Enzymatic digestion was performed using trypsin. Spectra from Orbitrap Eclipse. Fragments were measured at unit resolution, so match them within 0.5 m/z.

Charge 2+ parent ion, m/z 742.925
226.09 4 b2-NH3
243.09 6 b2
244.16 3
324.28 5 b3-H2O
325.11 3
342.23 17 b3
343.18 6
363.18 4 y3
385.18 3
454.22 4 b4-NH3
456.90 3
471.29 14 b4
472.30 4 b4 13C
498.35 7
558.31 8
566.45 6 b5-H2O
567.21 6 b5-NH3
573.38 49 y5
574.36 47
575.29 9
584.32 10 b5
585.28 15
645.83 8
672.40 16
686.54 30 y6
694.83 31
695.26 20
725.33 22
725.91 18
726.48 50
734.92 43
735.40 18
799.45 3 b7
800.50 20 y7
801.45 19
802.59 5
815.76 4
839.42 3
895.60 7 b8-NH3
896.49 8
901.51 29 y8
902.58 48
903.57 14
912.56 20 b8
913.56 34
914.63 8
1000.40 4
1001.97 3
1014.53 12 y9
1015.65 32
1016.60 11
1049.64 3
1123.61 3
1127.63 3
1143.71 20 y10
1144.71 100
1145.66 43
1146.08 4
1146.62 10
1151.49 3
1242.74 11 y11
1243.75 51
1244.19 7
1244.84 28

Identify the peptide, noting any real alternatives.
NKVEITNLPLSTR
Reliability: confident

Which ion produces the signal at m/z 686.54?
The identity of the m/z 686.54 peak is y6: the last 6 residues (LPLSTR), charge 1+.

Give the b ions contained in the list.
b2, b3, b4, b5, b7 and b8.

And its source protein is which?
Putative ATP-dependent RNA helicase YLR419W (YLR419W, Q06698), residues 357 to 369.

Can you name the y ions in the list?
y3, y5, y6, y7, y8, y9, y10 and y11.